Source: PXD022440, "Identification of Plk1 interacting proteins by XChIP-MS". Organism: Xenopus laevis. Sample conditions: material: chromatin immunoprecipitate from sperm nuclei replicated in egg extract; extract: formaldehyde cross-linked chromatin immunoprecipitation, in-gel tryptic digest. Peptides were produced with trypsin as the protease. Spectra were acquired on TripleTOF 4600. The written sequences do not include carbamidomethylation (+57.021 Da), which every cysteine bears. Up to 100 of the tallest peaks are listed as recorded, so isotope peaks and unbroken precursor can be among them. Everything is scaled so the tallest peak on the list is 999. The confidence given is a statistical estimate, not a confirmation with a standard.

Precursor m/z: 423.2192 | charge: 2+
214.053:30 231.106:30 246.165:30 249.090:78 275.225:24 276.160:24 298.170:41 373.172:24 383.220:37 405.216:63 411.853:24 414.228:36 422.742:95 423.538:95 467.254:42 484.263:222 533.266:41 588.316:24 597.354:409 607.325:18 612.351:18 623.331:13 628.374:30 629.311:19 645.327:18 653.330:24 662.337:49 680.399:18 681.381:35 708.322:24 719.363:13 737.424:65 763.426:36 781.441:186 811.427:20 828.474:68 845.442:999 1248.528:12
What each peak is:
249.090 b(2)
383.220 y(3)
484.263 y(4)
597.354 y(5)
Ranking:
* TM[Oxidation]ITHAR (high)
PTMs: oxidation on M2 | Calculated mass: 844.4225 Da | Mass error: +1.6 ppm | Bonds covered: 3 of 6